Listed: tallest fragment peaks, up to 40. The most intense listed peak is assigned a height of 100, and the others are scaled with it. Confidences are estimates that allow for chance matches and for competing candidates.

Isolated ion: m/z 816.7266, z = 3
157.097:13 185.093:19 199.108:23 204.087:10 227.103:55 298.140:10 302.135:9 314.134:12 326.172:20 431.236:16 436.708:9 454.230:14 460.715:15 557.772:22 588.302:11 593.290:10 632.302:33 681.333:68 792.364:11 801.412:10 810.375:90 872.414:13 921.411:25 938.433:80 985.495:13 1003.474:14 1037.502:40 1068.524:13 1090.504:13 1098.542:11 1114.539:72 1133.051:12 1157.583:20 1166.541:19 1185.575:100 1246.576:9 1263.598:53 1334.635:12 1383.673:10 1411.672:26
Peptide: SPESLSRDLEAPEVQESYRQQ
Certainty: high, 99%
Modifications: none | Chemical formula: C102H162N30O40 | Calculated monoisotopic mass: 2447.1565 Da | Mass error: +0.6 ppm | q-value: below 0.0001 | Source protein: Large proline-rich protein BAG6 (Bag6, Q9Z1R2) | Residues: 1103-1123 | Protein's organism: Mus musculus | Observed mass: 2447.158 Da | Order not fixed by the main ion series: S1-P2, S4-D8, S17-Y18, R19-Q21
Peaks accounted for: 157.097 (a_2+); 185.093 (b_2+); 199.108 (PE-CO internal); 227.103 (PE internal); 298.140 (EAP internal); 314.134 (b_3+); 326.172 (PEV internal); 431.236 (y_3+); 436.708 (b_8++); 454.230 (PEVQ internal); 460.715 (y_7-H2O++); 557.772 (b_10++); 593.290 (b_11++); 632.302 (y_10++); 681.333 (y_5+); 792.364 (y_6-H2O+); 810.375 (y_6+); 872.414 (b_8+); 921.411 (y_7-NH3+); 938.433 (y_7+); 985.495 (b_9+); 1037.502 (y_8+); 1114.539 (b_10+); 1157.583 (a_11+); 1166.541 (y_9+); 1185.575 (b_11+); 1246.576 (y_10-NH3+); 1263.598 (y_10+); 1334.635 (y_11+); 1383.673 (a_13+); 1411.672 (b_13+)

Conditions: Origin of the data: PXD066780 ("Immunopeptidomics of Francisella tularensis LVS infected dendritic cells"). No protease was used to prepare these peptides. The instrument in this experiment was Q Exactive.